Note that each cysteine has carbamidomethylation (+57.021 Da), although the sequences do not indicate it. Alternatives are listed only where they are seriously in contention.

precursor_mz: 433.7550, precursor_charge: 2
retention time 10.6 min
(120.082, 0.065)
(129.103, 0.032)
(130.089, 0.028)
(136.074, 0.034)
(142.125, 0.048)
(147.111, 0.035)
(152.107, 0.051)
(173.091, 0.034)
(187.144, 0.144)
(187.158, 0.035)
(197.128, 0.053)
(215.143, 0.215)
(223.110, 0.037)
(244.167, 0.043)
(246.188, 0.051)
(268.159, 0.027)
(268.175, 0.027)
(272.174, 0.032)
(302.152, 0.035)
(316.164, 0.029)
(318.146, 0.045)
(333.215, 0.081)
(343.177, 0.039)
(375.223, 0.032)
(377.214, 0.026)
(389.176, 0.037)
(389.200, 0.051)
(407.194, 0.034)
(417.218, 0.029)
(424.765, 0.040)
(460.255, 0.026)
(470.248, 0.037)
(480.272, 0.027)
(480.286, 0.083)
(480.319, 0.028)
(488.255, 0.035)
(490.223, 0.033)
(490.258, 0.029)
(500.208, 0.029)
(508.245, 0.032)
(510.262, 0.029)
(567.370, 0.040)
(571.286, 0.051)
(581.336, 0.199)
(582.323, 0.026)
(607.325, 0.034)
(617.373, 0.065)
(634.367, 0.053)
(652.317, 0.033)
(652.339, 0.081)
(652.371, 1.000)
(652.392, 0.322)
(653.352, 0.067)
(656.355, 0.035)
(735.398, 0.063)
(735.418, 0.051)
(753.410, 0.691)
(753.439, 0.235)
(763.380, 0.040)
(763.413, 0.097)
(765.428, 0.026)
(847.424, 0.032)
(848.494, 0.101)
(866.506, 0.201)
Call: LTATFSVK, probability 99%
Share of listed intensity explained: 57%; Bonds covered: 7 of 7; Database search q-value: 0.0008; Observed mass: 865.495 Da; Residues whose order the peaks leave open: none
Identified fragments: 147.111 = y1, 246.188 = y2, 333.215 = y3, 480.286 = y4, 581.336 = y5, 652.371 = y6, 753.410 = y7, 377.214 = y7²⁺, 215.143 = b2, 129.103 = y1-H2O, 130.089 = y1-NH3, 634.367 = y6-H2O, 735.398 = y7-H2O, 197.128 = b2-H2O, 187.144 = a2, 866.506 = p, 173.091 = int. TA, 407.194 = int. ATFS, 120.082 = imm F

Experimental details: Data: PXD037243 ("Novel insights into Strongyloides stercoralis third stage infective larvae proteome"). The sample material stems from Strongyloides stercoralis. Experimental condition: material: infective third-stage larvae (iL3); time: 3 days agar plate culture; extract: RapiGest SF in TEAB lysate, tryptic digest. Enzymatic digestion was performed using trypsin. For these measurements the instrument was TripleTOF 5600.